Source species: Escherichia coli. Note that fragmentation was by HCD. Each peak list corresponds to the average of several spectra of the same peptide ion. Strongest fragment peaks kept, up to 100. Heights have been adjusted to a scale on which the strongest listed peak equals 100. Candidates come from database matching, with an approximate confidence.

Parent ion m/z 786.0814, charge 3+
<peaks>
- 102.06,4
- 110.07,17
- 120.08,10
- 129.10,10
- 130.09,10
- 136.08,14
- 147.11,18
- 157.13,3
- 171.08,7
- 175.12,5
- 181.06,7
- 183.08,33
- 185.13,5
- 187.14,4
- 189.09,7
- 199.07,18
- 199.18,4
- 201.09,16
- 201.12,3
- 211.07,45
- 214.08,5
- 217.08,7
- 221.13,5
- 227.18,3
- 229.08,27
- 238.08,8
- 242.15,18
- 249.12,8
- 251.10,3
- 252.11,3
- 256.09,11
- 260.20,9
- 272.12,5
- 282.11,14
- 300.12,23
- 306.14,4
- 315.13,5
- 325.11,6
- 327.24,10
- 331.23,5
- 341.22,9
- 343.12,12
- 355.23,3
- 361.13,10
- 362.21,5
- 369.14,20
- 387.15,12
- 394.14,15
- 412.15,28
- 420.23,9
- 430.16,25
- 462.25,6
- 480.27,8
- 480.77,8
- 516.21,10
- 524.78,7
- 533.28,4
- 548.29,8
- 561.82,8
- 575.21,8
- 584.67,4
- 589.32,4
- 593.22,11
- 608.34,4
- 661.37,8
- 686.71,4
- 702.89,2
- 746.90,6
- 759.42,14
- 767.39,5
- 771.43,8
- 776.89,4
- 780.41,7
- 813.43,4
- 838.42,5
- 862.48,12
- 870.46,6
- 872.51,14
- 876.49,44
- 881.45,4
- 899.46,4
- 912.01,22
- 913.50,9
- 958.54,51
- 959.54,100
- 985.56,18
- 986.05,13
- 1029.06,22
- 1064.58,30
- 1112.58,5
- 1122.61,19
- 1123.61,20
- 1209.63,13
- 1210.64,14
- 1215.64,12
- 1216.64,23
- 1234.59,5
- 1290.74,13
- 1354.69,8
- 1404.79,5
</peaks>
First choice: [+42.0106]-DAASFAPLHNPAHLIGIEEALK
Chance of being right: 99%
Elemental formula: C107H166N28O32 | Monoisotopic mass: 2355.2223 Da | Intensity explained: 38%
Interpreted peaks: 211.07 [b2-H2O+]; 876.49 [y16++]; 1064.58 [y20++]; 229.08 [b2+]; 300.12 [b3+]; 1029.06 [y19++]; 912.01 [y17++]; 369.14 [b4-H2O+]; 147.11 [y1+]; 110.07 [immonium H]; 201.09 [a2+]; 282.11 [b3-H2O+]; 759.42 [y7+]; 872.51 [y8+]; 1290.74 [y12+]; 387.15 [b4+]; 129.10 [y1-H2O+]; 516.21 [b5-H2O+]; 130.09 [y1-NH3+]; 120.08 [immonium F]; 260.20 [y2+]; 771.43 [y14++]; 561.82 [y10++]; 780.41 [precursor-NH3+++]; 462.25 [int. PLHN]; 272.12 [a3+]; 1234.59 [b12+]; 1404.79 [y13+]; 331.23 [y3+]; 102.06 [immonium E]; 589.32 [y5+]; 306.14 [int. ASF]; 702.89 [y13++]